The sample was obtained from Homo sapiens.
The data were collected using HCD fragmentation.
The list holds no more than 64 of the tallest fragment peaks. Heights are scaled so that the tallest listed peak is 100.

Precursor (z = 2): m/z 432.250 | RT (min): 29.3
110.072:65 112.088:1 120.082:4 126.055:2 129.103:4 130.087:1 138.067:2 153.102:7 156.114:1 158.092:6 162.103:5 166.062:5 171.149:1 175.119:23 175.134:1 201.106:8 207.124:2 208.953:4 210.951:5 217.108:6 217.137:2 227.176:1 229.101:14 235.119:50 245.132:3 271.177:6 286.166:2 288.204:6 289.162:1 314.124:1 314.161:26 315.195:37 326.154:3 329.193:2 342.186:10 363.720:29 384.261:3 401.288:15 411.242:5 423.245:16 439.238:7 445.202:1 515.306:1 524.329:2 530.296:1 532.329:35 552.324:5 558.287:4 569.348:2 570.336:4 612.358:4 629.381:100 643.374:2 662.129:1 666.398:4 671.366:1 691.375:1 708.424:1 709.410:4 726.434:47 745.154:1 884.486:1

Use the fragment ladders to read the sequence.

Precursor (2+) at m/z 432.250: neutral mass 862.485 Da.

The y ladder begins at 19.018 (water plus a proton) and is read from the C-terminus:
y1 175.119: +156.101 = R
y2 288.204: +113.085 = L/I
y3 401.288: +113.084 = L/I
y4 532.329: +131.041 = M
y5 629.381: +97.052 = P
y6 726.434: +97.053 = P
From the end of the y ladder to the whole peptide (MH+): 137.06 = H

The peptide comes out as HPPMILR, calculated mass 862.485 Da. Note that the steps do not separate L from I.

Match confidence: confident, 99%
Labelled peaks: [(629.38, "y5"), (110.07, "immonium H"), (235.12, "b2"), (726.43, "y6"), (315.20, "y5²⁺"), (532.33, "y4"), (363.72, "y6²⁺"), (314.16, "b3-H2O"), (175.12, "y1"), (423.25, "precursor-H2O²⁺"), (401.29, "y3"), (229.10, "int PM"), (342.19, "int PMI"), (201.11, "int PM-CO"), (439.24, "int PPMI"), (158.09, "y1-NH3"), (271.18, "y2-NH3"), (217.11, "b2-H2O"), (288.20, "y2"), (552.32, "int PPMIL"), (558.29, "b5-H2O"), (612.36, "y5-NH3"), (709.41, "y6-NH3"), (326.15, "int PPM"), (245.13, "int MI"), (384.26, "y3-NH3"), (207.12, "a2"), (217.14, "int MI-CO"), (445.20, "b4-H2O"), (671.37, "b6-H2O"), (515.31, "y4-NH3"), (112.09, "immonium R-NH3"), (227.18, "int IL")]